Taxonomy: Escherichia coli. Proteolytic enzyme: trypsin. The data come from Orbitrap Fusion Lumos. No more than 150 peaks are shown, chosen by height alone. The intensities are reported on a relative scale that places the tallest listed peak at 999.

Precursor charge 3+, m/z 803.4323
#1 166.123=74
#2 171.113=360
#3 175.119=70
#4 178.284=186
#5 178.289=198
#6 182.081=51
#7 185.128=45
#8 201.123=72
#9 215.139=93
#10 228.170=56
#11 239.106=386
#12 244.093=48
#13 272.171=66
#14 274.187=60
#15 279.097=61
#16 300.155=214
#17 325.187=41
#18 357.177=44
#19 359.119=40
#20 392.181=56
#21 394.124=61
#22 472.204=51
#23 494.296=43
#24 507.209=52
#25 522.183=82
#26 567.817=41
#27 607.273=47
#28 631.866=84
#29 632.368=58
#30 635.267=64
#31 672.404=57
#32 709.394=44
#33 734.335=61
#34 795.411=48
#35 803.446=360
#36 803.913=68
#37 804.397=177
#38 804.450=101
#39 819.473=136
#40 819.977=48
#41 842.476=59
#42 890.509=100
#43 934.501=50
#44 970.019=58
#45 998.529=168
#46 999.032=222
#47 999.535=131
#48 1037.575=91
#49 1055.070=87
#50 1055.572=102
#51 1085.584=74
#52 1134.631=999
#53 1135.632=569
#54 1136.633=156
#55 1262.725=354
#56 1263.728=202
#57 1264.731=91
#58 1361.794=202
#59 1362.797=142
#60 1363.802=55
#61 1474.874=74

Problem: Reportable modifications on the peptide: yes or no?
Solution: No modifications to list.

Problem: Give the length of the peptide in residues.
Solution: Number of residues: 22.

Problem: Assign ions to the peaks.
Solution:
- y1 +R, 175.119
- y6, 672.404
- y7 +F, 819.473
- y8 +A, 890.509
- y9 +F, 1037.575
- y10 +P, 1134.631
- y10²⁺, 567.817
- y11 +K, 1262.725
- y11²⁺, 631.866
- y12 +V, 1361.794
- y13 +L, 1474.874
- y16²⁺ +DDY, 934.501
- y17²⁺ +A, 970.019
- y18²⁺ +G, 998.529
- y19²⁺ +L, 1055.070
- b2 +GL, 171.113
- b3 +E, 300.155
- b15²⁺, 795.411
- int. LA, 185.128
- int. VK, 228.170
- int. GAD, 244.093
- int. DY, 279.097
- int. LGAD, 357.177
- int. GADD, 359.119
- int. DYL, 392.181
- int. DDY, 394.124
- int. DDYL, 507.209
- y11²⁺+i, 632.368
- y18²⁺+i, 999.032
- y18²⁺+2i, 999.535
- y19²⁺+i, 1055.572
- y10+i, 1135.632
- y10+2i, 1136.633
- y11+i, 1263.728
- y11+2i, 1264.731
- y12+i, 1362.797
- y12+2i, 1363.802

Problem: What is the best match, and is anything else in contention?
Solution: GLELGADDYLVKPFAFAELLAR
Chance of being right: 99%

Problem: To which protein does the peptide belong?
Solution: Transcriptional regulatory protein CusR (cusR, P0AD00), residues 90 to 111.

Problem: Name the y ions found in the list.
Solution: y1, y6, y7, y8, y9, y10, y11, y12, y13, y16, y17, y18 and y19.

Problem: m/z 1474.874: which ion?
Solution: For m/z 1474.874, the assignment is y13: the last 13 residues (LVKPFAFAELLAR), charge 1+.

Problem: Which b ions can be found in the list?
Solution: b2, b3 and b15.